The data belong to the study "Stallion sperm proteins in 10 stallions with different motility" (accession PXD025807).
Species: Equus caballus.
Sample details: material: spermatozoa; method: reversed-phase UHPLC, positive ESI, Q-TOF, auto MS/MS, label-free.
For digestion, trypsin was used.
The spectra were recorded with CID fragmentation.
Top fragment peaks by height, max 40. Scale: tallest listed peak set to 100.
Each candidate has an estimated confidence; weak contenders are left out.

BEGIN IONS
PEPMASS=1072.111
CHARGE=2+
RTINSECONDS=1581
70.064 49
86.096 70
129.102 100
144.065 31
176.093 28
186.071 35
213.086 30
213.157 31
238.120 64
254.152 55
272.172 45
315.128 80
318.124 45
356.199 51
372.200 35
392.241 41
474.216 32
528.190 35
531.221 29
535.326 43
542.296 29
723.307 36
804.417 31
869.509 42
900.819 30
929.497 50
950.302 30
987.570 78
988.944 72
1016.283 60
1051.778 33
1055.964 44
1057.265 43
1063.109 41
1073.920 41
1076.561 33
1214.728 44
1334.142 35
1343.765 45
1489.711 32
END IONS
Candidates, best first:
1. GTLVSTLQEVKPTTFLGVPR, probability 60%
2. something else, probability 40%
Measured neutral mass: 2142.207 Da
Assigned peaks: 987.570 [y9], 86.096 [imm(L/I)], 254.152 [b3-H2O], 929.497 [b9], 70.064 [imm(P)], 272.172 [y2], 1343.765 [y12], 1214.728 [y11], 1063.109 [p-H2O++]